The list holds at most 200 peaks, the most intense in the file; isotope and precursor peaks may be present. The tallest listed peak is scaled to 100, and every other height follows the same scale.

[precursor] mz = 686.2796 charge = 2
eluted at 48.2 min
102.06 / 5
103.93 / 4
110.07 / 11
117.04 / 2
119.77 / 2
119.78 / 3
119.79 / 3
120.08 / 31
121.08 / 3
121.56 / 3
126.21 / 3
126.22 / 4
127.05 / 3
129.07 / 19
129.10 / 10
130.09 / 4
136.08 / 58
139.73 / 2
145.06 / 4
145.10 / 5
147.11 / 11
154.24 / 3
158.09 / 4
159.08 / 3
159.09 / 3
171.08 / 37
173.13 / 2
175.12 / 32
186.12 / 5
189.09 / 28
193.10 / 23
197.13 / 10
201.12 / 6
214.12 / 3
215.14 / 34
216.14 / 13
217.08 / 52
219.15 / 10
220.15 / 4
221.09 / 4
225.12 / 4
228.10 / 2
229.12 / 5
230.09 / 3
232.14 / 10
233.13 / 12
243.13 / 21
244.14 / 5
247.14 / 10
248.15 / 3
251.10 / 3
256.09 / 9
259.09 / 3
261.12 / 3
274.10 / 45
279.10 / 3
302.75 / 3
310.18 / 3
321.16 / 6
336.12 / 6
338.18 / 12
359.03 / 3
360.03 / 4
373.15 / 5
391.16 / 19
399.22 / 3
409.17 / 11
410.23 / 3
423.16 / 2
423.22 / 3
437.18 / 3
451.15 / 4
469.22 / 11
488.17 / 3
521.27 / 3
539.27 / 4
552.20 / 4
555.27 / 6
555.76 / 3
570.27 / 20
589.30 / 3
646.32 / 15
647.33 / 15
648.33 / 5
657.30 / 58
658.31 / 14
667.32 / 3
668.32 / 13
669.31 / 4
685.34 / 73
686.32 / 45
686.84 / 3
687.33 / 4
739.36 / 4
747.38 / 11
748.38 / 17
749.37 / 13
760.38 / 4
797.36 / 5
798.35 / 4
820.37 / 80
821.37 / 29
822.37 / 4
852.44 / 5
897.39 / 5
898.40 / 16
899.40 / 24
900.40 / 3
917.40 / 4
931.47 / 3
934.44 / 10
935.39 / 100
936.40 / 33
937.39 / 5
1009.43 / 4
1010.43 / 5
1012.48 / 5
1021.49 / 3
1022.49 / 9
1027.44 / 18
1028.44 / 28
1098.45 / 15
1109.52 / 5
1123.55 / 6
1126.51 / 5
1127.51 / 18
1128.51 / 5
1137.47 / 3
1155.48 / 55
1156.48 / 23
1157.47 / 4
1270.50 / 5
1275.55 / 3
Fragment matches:
y1 +R 175.12
y2 +Y 338.18
y3 +M 469.22
y4 +T 570.27
y5 +S 657.30
y6 +Y 820.37
y7 +D 935.39
y8 +Y 1098.45
y9 +G 1155.48
y10 +N(deam) 1270.50
b2 +TN(deam) 217.08
b3 +G 274.10
b5 +YD 552.20
y1-NH3 158.09
y2-NH3 321.16
y9-H2O 1137.47
b3-H2O 256.09
a2 189.09
int(GY-CO) 193.10
int(GY) 221.09
int(YS) 251.10
int(YD) 279.10
int(N(deam)GY) 336.12
int(N(deam)GYD) 451.15
immonium Y 136.08
y5 isotope 658.31
y6 isotope 821.37
y7 isotope 936.40
y9 isotope 1156.48
y9 2nd isotope 1157.47
Shortlist:
- TN(deam)GYDYSTMYR [0.99]
PTMs: deamidation on N2; Molecular formula: C59H82N14O22S; Precursor error: -0.2 ppm; Share of listed intensity explained: 46%; Backbone bonds with an ion: 10 of 10; Protein's organism: Drosophila melanogaster; Order not fixed by the main ion series: none

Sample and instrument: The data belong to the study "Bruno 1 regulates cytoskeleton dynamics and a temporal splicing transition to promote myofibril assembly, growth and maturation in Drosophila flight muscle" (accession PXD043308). organism=Drosophila melanogaster. Conditions of this sample: material: flight muscle. The peptides come from proteins digested with trypsin. Tandem mass spectra were obtained on Q Exactive HF by means of HCD fragmentation.